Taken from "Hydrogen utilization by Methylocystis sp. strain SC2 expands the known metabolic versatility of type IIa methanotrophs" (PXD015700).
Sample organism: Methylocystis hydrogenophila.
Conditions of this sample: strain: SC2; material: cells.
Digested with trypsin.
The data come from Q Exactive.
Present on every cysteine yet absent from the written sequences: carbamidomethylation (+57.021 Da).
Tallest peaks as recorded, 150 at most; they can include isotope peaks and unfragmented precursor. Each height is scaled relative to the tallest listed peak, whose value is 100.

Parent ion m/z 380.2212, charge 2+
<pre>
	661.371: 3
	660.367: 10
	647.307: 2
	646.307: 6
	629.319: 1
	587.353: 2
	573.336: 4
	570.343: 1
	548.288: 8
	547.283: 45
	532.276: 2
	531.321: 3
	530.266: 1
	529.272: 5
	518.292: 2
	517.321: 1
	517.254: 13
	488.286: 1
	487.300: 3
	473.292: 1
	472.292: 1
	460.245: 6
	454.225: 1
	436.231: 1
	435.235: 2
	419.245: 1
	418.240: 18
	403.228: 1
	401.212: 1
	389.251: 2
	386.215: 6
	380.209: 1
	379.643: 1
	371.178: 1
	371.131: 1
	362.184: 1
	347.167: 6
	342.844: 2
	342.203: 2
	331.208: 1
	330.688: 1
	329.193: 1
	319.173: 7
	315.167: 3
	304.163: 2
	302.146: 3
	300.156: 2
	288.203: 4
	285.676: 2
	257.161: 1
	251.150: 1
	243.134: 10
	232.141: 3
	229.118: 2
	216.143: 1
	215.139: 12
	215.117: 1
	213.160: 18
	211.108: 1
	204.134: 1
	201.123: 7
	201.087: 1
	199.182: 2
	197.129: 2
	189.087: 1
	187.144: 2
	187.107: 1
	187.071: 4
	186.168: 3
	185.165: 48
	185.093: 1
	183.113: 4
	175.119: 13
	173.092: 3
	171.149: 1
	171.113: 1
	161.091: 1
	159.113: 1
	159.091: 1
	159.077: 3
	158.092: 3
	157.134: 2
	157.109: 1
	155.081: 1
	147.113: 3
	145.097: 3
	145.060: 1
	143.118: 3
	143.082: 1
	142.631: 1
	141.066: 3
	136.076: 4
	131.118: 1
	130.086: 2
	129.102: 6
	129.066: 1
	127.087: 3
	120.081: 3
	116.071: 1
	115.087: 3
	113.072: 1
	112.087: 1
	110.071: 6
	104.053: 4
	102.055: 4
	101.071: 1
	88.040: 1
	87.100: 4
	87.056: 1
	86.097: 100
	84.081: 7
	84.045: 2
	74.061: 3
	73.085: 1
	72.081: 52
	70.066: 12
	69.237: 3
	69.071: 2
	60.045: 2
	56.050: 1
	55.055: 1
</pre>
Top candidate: VLEVSGR
Estimated probability: 0.99
Not ruled out: none
Formula: C32H58N10O11; Error: -1.1 ppm; Share of listed intensity explained: 67%; Backbone bonds with an ion: 6 of 6; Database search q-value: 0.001; Observed mass: 758.428 Da; Residues the ladder does not order: none
Interpreted peaks:
* 60.045 = imm(S)
* 72.081 = imm(V)
* 73.085 = imm(V) isotope
* 84.045 = imm(E-H2O)
* 86.097 = imm(L/I)
* 87.100 = imm(L/I) isotope
* 102.055 = imm(E)
* 112.087 = imm(R-NH3)
* 145.060 = internal SG
* 157.109 = y1-H2O
* 158.092 = y1-NH3
* 159.113 = internal VS-CO
* 175.119 = y1
* 185.165 = a2
* 186.168 = a2 isotope
* 187.107 = internal VS
* 201.123 = internal EV-CO
* 211.108 = internal EV-H2O
* 213.160 = b2
* 215.139 = internal LE-CO
* 216.143 = internal LE-CO isotope
* 229.118 = internal EV
* 232.141 = y2
* 243.134 = internal LE
* 302.146 = y3-NH3
* 319.173 = y3
* 330.688 = y6++
* 342.203 = b3
* 401.212 = y4-NH3
* 418.240 = y4
* 419.245 = y4 isotope
* 529.272 = y5-H2O
* 547.283 = y5
* 548.288 = y5 isotope
* 660.367 = y6
* 661.371 = y6 isotope